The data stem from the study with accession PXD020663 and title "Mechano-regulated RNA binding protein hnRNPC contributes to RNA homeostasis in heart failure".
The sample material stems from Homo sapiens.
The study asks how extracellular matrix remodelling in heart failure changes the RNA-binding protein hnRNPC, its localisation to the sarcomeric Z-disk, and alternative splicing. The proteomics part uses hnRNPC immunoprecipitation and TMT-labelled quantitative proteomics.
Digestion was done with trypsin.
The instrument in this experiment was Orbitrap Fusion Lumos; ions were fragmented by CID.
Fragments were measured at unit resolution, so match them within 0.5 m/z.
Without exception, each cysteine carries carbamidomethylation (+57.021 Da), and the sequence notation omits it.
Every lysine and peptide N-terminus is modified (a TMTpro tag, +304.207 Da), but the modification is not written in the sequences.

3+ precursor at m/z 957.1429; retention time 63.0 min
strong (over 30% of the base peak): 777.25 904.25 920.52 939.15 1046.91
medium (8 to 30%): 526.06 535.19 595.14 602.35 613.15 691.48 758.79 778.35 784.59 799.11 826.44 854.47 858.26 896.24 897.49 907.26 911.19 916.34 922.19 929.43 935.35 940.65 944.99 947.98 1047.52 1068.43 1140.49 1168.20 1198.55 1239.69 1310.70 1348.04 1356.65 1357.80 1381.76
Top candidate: DDLEPPTDDSVAAVDQASHQSLVR (secure, 99%)
Elemental formula: C114[13C]7H194N32[15N]2O46
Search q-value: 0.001
Protein: Unconventional myosin-XVIIIa (MYO18A, Q92614)
Order not fixed by the main ion series: D1-D2, L3-E4, P5-D9, S10-V11, D15-Q16, S18-H19, S21-V23
Peak labels: 602.35 y5, 826.44 y7, 897.49 y8, 1140.49 y10, 1239.69 y11, 1310.70 y12, 1381.76 y13, 691.48 y13 2+, 784.59 y15 2+, 1046.91 y20 2+, 1168.20 y22 2+, 535.19 b2, 777.25 b4, 1198.55 b20 2+, 1348.04 b23 2+, 778.35 b4 13C